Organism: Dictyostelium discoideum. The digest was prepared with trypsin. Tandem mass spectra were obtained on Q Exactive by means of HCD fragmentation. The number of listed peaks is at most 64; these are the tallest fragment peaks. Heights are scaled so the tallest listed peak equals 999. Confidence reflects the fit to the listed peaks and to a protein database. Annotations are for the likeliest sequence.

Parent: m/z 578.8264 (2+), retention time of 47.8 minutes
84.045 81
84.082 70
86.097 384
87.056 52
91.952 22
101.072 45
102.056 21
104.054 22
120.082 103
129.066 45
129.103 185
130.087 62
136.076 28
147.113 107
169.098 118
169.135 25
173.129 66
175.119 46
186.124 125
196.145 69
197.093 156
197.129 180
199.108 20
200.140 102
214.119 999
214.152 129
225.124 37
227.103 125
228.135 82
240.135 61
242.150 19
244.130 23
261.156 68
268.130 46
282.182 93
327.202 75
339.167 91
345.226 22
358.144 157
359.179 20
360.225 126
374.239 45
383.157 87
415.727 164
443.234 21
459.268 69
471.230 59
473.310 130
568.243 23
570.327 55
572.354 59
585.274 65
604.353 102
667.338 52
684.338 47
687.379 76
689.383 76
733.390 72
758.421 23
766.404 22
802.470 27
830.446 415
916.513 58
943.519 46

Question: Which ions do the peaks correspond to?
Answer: [(147.113, "y1"), (360.225, "y3"), (473.310, "y4"), (604.353, "y5"), (733.390, "y6"), (830.446, "y7"), (415.727, "y7++"), (214.119, "b2"), (327.202, "b3"), (684.338, "b6"), (129.103, "y1-H2O"), (130.087, "y1-NH3"), (197.093, "b2-NH3"), (186.124, "a2"), (199.108, "int. PE-CO"), (200.140, "int. NL-CO"), (227.103, "int. PE"), (228.135, "int. NL"), (358.144, "int. PEM"), (471.230, "int. LPEM"), (585.274, "int. PEMIN"), (84.045, "imm. E-H2O"), (84.082, "imm. K-NH3"), (86.097, "imm. L/I"), (87.056, "imm. N"), (102.056, "imm. E"), (104.054, "imm. M")]

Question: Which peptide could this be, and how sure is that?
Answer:
1. VNLPEMINVK, probability 0.95

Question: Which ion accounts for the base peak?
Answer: The ion b2 accounts for m/z 214.119: the first 2 residues (VN), charge 1+.